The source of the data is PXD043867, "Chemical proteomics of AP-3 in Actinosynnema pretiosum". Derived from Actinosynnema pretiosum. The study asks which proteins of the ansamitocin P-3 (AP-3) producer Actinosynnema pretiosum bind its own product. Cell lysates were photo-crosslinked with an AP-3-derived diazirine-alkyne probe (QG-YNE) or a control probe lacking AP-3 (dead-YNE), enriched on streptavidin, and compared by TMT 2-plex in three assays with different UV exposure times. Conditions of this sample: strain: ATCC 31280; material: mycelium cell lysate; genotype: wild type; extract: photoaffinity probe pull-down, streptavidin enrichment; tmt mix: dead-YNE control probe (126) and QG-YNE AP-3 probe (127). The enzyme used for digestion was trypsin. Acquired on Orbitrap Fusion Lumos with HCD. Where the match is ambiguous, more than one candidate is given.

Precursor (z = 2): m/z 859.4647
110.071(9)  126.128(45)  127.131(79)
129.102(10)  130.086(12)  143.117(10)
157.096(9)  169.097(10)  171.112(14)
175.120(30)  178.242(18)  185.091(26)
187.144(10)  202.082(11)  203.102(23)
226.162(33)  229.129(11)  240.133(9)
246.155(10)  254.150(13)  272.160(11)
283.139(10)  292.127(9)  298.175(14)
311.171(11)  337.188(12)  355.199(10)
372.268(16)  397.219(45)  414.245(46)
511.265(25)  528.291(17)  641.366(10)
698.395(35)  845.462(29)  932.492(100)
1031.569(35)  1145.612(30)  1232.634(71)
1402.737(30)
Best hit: TTLGLSNVSFGLNPAAR, 99%
Modifications: none
Calculated monoisotopic mass: 1716.9159 Da
Mass error: -0.6 ppm
Bonds covered: 13 of 16
From protein: Methionine synthase (metH, A0AA45L9L7)
Labelled peaks:
175.120: y1
246.155: y2
414.245: y4
528.291: y5
641.366: y6
698.395: y7
845.462: y8
932.492: y9
1031.569: y10
1145.612: y11
1232.634: y12
1402.737: y14
203.102: b2
229.129: y2-17
397.219: y4-17
511.265: y5-17
185.091: b2-18
298.175: b3-18
355.199: b4-18
143.117: int. LG-28
169.097: int. PA
171.112: int. LG
202.082: int. SN
240.133: int. PAA
254.150: int. TLG-18
272.160: int. TLG
283.139: int. NPA
292.127: int. SFG